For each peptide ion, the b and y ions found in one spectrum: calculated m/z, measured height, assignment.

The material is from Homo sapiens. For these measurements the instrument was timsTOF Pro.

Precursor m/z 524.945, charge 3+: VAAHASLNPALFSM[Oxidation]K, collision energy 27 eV
• 242.150 → 502 b3
• 294.148 → 724 y2
• 379.209 → 428 b4
• 381.180 → 380 y3
• 382.706 → 460 b8++
• 405.215 → 513 y7++
• 450.246 → 317 b5
• 462.236 → 645 y8++
• 523.293 → 312 b11++
• 528.249 → 888 y4
• 537.278 → 465 b6
• 596.827 → 159 b12++
• 641.333 → 491 y5
• 650.362 → 999 b7
• 712.370 → 671 y6
• 737.380 → 565 y14++
• 764.405 → 698 b8
• 809.423 → 169 y7
• 861.458 → 280 b9
• 932.495 → 317 b10
• 1123.582 → 48 y10

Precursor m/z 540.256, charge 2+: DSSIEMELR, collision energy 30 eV
• 288.203 → 327 y2
• 417.246 → 293 y3
• 548.286 → 542 y4
• 677.329 → 999 y5
• 790.413 → 322 y6
• 877.445 → 282 y7

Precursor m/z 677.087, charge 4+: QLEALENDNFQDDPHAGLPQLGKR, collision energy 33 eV
• 349.719 → 726 y6++
• 360.235 → 467 y3
• 371.193 → 398 b3
• 434.772 → 472 y8++
• 442.230 → 308 b4
• 473.319 → 999 y4
• 538.820 → 507 y10++
• 555.314 → 343 b5
• 587.346 → 765 y11++
• 601.378 → 219 y5
• 644.860 → 621 y12++
• 684.356 → 572 b6
• 698.431 → 532 y6
• 702.373 → 502 y13++
• 766.402 → 547 y14++
• 811.515 → 234 y7
• 839.937 → 591 y15++
• 868.536 → 89 y8
• 896.958 → 368 y16++
• 913.426 → 259 b8
• 939.573 → 313 y9
• 954.472 → 393 y17++
• 1011.493 → 686 y18++
• 1027.469 → 338 b9
• 1076.014 → 373 y19++
• 1076.632 → 437 y10
• 1173.685 → 104 y11
• 1288.712 → 164 y12

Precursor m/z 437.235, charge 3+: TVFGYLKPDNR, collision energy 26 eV
• 289.162 → 617 y2
• 404.189 → 463 y3
• 481.756 → 543 y8++
• 501.242 → 771 y4
• 555.291 → 404 y9++
• 629.337 → 602 y5
• 742.421 → 639 y6
• 905.484 → 999 y7
• 962.505 → 389 y8

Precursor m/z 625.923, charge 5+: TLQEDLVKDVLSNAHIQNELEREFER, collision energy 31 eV
• 343.198 → 618 b3
• 433.212 → 512 y6++
• 451.230 → 391 y3
• 472.240 → 547 b4
• 489.754 → 662 y7++
• 554.275 → 467 y8++
• 580.273 → 557 y4
• 587.267 → 191 b5
• 611.297 → 477 y9++
• 671.367 → 236 b12++
• 675.326 → 999 y10++
• 700.351 → 316 b6
• 728.388 → 105 b13++
• 731.868 → 462 y11++
• 736.374 → 286 y5
• 799.420 → 331 b7
• 800.397 → 397 y12++
• 835.916 → 422 y13++
• 892.937 → 377 y14++
• 936.453 → 773 y15++
• 992.995 → 367 y16++
• 1042.530 → 808 y17++
• 1042.542 → 321 b9
• 1100.043 → 191 y18++
• 1164.091 → 371 y19++
• 1270.167 → 301 y21++

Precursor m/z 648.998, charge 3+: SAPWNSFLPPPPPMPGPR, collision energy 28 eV
• 376.200 → 530 y7++
• 424.726 → 545 y8++
• 426.246 → 580 y4
• 442.208 → 308 b4
• 473.252 → 530 y9++
• 521.779 → 449 y10++
• 556.251 → 151 b5
• 557.286 → 580 y5
• 578.321 → 45 y11++
• 643.283 → 298 b6
• 654.339 → 530 y6
• 751.392 → 414 y7
• 752.392 → 999 y14++
• 790.352 → 343 b7
• 845.432 → 197 y15++
• 848.445 → 525 y8
• 903.436 → 404 b8
• 945.497 → 449 y9
• 1042.550 → 479 y10